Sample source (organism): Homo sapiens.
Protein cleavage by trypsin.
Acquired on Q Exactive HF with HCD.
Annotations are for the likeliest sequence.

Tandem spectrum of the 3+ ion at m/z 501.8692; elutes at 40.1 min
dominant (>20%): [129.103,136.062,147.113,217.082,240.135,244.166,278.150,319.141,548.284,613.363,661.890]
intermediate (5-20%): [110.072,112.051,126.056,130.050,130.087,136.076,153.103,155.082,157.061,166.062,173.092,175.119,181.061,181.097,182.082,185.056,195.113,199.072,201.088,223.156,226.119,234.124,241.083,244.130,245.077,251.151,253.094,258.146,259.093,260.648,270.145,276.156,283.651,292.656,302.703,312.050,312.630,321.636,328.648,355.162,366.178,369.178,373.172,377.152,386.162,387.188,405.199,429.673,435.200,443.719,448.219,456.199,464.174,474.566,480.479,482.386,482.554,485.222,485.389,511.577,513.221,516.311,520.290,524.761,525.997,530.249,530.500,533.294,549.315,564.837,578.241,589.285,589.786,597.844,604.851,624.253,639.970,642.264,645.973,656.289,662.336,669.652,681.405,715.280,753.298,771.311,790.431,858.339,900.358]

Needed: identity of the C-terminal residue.
Tyrosine, Y.

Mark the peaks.
y1 182.082; y2 319.141; y3 456.199; y4 513.221; y5 642.264; y5(2+) 321.636; y6 771.311; y7 858.339; y7(2+) 429.673; y11(3+) 464.174; b2 251.151; b3 366.178; y5-H2O 624.253; y5-H2O(2+) 312.630; y6-H2O 753.298; y6-H2O(2+) 377.152; y10-H3PO4(2+) 578.241; b4-H3PO4 435.200; b5-H3PO4 548.284; b6-H2O 715.280; a2 223.156; imm. H 110.072; imm. Y 136.076

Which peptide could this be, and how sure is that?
{"LHDS[Phospho]ISEEGHHY": 0.99}